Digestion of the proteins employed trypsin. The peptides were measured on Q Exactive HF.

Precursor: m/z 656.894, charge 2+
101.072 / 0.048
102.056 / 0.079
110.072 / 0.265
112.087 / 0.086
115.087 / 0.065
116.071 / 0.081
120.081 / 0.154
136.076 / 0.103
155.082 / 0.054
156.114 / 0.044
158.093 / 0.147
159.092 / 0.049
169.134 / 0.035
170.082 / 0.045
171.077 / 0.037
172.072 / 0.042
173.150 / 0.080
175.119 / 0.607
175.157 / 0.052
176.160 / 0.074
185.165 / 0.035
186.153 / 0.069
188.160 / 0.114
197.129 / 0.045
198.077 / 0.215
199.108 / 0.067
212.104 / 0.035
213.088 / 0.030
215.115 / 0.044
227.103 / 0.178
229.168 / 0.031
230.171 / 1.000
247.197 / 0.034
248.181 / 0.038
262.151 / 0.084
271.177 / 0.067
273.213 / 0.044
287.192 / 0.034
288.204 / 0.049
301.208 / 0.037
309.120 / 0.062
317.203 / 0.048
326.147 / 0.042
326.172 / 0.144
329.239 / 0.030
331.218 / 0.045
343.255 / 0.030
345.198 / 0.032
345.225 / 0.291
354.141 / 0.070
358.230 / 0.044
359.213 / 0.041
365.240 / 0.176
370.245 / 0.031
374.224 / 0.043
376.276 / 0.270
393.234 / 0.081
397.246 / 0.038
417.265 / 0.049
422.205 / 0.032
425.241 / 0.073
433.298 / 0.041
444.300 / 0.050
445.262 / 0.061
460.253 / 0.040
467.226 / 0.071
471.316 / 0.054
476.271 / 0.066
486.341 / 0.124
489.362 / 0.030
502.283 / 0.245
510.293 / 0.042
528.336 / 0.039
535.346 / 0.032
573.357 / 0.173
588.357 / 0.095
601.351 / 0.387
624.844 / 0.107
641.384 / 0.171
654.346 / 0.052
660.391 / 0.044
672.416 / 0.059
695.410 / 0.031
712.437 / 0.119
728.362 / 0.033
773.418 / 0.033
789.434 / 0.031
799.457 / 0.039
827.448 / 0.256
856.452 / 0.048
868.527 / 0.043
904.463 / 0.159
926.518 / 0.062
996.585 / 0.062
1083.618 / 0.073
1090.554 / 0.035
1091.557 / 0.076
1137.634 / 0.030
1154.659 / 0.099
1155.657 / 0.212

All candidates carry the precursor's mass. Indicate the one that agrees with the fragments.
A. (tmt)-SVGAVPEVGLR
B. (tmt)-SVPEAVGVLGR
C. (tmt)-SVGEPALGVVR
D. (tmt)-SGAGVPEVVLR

D.

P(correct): 99%
Ion assignments: 102.06 [immonium E], 112.09 [immonium R-NH3], 158.09 [y1-NH3], 175.12 [y1], 230.17 [cleaved tag], 271.18 [y2-NH3], 288.20 [y2], 317.20 [b1], 326.17 [int VPE], 370.25 [y3-NH3], 374.22 [b2], 417.27 [a3], 425.24 [int VPEV], 445.26 [b3], 486.34 [y4], 502.28 [b4], 573.36 [a5], 601.35 [b5], 695.41 [y6-NH3], 712.44 [y6], 799.46 [a7], 827.45 [b7], 868.53 [y8], 926.52 [b8], 996.59 [y10]